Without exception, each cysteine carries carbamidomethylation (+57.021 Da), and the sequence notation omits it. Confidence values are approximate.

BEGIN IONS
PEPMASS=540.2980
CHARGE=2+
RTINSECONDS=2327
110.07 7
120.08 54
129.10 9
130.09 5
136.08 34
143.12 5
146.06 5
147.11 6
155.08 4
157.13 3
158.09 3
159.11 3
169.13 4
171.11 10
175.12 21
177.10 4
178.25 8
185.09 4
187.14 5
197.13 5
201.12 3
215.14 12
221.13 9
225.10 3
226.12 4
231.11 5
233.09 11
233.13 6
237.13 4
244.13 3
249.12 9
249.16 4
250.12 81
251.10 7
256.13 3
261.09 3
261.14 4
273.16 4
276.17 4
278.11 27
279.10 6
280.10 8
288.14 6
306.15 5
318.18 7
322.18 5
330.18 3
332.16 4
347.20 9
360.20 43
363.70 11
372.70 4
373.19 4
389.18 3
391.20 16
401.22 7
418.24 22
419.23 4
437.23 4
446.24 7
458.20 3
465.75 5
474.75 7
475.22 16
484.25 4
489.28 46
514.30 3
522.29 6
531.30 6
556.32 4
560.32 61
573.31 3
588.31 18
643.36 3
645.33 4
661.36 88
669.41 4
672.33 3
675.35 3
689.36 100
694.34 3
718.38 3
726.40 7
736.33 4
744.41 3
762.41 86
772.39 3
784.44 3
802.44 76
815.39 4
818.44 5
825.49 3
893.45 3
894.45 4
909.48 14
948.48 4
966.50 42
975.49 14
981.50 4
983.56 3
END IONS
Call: LGFTTAAAATR, 0.99
PTMs: none | Bonds covered: 10 of 10 | Observed mass: 1078.581 Da | Order not shown by the fragments: none
Identified fragments: y7 = 661.36, y8 = 762.41, y6 = 560.32, immonium F = 120.08, y5 = 489.28, y10 = 966.50, y4 = 418.24, y1 = 175.12, y9 = 909.48, b2 = 171.11, y3 = 347.20, int FT-28 = 221.13, int FT = 249.12, b3 = 318.18, y9-18(2+) = 446.24, y10-18(2+) = 474.75, b4-18 = 401.22, int GFT-18 = 288.14, a2 = 143.12, int GFT = 306.15, y7-18(2+) = 322.18, int FT-18 = 231.11, int TAA-18 = 226.12, y8-18(2+) = 372.70, y10-18 = 948.48, b4 = 419.23, y2 = 276.17, b6-18 = 573.31, y8-18 = 744.41, y7-18 = 643.36, y1-17 = 158.09, y3-17 = 330.18, int TAA = 244.13
Probable co-eluting peptide: NYITIDGQR/2 at m/z 540.28, with b2 = 278.11, y3 = 360.20, b3 = 391.20, y4 = 475.22, y5 = 588.31, y6 = 689.36, y7 = 802.44

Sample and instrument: Organism: Moorella thermoacetica ATCC 39073. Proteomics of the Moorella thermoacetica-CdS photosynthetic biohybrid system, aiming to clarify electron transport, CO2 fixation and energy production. Recorded for this sample: strain: ATCC 39073. Proteolytic enzyme: trypsin. The fragmentation method was HCD, and the measurements were made on Orbitrap Fusion Lumos.